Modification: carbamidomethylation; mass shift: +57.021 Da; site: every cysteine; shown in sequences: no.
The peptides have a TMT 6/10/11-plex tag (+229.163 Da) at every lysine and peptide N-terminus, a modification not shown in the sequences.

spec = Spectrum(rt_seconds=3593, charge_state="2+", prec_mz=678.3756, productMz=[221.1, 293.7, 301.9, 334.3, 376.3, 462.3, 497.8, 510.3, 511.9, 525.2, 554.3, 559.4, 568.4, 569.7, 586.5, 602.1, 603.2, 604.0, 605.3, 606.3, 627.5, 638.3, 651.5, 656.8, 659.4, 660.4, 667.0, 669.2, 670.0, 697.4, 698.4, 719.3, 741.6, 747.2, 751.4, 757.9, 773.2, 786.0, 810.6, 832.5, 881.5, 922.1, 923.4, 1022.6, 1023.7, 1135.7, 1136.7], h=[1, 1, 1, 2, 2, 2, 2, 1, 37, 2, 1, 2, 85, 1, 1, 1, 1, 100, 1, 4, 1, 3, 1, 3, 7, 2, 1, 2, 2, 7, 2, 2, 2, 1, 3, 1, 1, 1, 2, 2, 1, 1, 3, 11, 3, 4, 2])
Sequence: QPELPEVIAM
Certainty: 0.80
Not ruled out: anything else, 0.20
Explained peaks:
y2: 221.1
y6: 659.4
y6 isotope: 660.4
b4: 697.4
b4 isotope: 698.4
b6: 923.4
b7: 1022.6
b7 isotope: 1023.7
b8: 1135.7
b8 isotope: 1136.7

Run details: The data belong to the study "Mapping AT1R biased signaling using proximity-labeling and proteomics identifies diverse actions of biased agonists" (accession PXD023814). This one is from Homo sapiens. The sample: material: cells (streptavidin-enriched proximity-labeled proteins); genotype: doxycycline-inducible AT1R-APEX overexpression; extract: biotin-streptavidin enrichment; method: TMT multiplexed labeling, Orbitrap. Digested with trypsin. Which fragmentation method? CID. Fragments were measured at unit resolution, so match them within 0.5 m/z.